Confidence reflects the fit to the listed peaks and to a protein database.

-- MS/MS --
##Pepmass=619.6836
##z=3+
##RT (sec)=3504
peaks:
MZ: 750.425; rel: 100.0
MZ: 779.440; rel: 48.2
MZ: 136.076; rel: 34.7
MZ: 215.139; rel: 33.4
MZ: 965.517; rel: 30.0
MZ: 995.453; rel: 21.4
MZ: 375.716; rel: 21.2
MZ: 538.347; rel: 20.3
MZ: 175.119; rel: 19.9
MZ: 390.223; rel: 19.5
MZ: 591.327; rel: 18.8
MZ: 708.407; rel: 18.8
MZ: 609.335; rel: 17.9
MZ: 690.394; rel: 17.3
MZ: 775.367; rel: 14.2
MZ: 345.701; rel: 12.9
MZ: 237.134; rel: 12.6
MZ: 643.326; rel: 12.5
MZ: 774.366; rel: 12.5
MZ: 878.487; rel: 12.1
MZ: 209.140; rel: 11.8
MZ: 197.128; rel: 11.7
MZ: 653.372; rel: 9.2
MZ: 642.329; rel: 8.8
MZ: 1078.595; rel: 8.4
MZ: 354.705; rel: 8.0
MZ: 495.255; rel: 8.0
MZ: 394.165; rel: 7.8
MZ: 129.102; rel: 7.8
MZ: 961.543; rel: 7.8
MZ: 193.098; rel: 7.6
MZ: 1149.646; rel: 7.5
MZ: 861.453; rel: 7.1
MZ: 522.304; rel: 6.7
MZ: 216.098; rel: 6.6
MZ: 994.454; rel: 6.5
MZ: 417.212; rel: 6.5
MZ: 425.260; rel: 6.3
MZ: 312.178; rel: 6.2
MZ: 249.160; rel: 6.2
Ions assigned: 175.119 (y_1 +R), 312.178 (y_2 +H), 425.260 (y_3 +L), 538.347 (y_4 +L), 653.372 (y_5 +D), 750.425 (y_6 +P), 375.716 (y_6++), 878.487 (y_7 +Q), 965.517 (y_8 +S), 1078.595 (y_9 +L), 1149.646 (y_10 +A), 237.134 (b_2 +HV), 522.304 (b_5 +LTA), 609.335 (b_6 +S), 708.407 (b_7 +V), 354.705 (b_7++), 779.440 (b_8 +A), 390.223 (b_8++), 861.453 (y_7-NH3), 591.327 (b_6-H2O), 690.394 (b_7-H2O), 345.701 (b_7-H2O++), 961.543 (b_10-H2O), 209.140 (a_2), 197.128 (int LT-H2O), 215.139 (int LT), 216.098 (int SQ)
Suggested sequence: HVLTASVALSQPDLLHR, 99%
PTMs: none; Explained intensity: 76%; Backbone bonds with an ion: 13 of 16; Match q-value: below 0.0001; Source protein: Reverse transcriptase domain-containing protein (Pden_0447, A1AZ67); Residues: 589-605

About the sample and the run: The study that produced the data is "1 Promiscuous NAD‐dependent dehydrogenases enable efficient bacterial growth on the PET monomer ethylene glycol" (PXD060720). The sample was prepared from Paracoccus denitrificans SD1. Recorded for this sample: material: cells. Proteins were cut into peptides with trypsin. Instrument used: Orbitrap Exploris 480. Fragmentation used: HCD.